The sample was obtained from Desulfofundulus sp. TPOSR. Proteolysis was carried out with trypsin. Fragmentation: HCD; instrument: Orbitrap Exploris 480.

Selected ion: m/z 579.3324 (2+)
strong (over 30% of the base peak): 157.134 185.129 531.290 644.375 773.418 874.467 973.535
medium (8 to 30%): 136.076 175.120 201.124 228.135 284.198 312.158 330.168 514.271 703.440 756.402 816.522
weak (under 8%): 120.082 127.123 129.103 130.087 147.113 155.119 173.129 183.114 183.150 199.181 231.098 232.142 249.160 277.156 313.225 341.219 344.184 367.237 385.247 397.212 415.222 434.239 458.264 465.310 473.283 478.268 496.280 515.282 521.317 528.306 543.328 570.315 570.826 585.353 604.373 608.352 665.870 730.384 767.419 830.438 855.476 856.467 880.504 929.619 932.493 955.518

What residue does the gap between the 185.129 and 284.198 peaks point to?
The difference is 99.069, which corresponds to valine (V), residue mass 99.068.

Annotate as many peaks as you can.
y5 531.290, y8 874.467, a2 157.134, b2 185.129, y9 973.535, y6 644.375, y7 773.418, b3 284.198, int. VTE-18 312.158, int. VT 201.124, int. VTE 330.168, y1 175.120, b5-18 496.280, int. TE 231.098, int. VT-18 183.114, b4-18 367.237, int. VT-28 173.129, b4 385.247, y9-18 955.518, y9-18^2+ 478.268, y4 434.239, int. TEI 344.184, int. EIPG 397.212

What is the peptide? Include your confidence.
AIVTEIPGTTR [secure, 99%]
Likely interfering peptide: GGLLLVKETVK [z=2] - y1 147.113, b3 228.135, b4 341.219, y5 604.373, y6 703.440, y7 816.522